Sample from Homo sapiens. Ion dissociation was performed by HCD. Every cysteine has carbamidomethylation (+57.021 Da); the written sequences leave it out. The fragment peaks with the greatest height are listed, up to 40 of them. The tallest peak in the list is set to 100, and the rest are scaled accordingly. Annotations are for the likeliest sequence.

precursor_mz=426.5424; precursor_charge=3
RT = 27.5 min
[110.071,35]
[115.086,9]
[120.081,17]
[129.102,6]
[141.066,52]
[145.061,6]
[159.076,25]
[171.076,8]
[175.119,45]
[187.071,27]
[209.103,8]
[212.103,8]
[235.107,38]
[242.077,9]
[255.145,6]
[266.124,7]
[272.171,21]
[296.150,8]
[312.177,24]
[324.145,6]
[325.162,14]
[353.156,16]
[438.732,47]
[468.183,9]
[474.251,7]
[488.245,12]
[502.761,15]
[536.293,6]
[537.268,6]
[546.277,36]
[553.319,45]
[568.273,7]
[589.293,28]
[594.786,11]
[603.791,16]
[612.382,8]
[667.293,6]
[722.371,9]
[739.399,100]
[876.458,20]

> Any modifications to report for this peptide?
The answer is no.

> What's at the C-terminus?
That is arginine (R).

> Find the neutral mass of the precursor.
M = (m/z − 1.00728) × 3 = 1276.605 Da.

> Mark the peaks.
y1 +R at 175.12, y2 +H at 312.18, y4 +QL at 553.32, y5 +W at 739.40, y6 +H at 876.46, y6^2+ at 438.73, y7^2+ +A at 474.25, y8^2+ +G at 502.76, y9^2+ +S at 546.28, y10^2+ +D at 603.79, b2 +AD at 187.07, y4-NH3 at 536.29, y5-NH3 at 722.37, y9-H2O^2+ at 537.27, y10-H2O^2+ at 594.79, a2 at 159.08, internal SG at 145.06, internal AH at 209.10, internal GAH at 266.12, internal HW-CO at 296.15, internal HW at 324.15, internal SGAH at 353.16, imm. H at 110.07

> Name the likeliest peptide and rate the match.
ADSGAHWQLHR
How sure: very high, 99%

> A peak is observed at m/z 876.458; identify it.
Assignment for m/z 876.458: y6, i.e. the last 6 residues (HWQLHR), charge 1+.

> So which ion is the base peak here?
The identity of the m/z 739.399 peak is y5: the last 5 residues (WQLHR), charge 1+.

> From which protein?
Steroid 17-alpha-hydroxylase/17,20 lyase (CYP17A1, P05093), residues 115 to 125.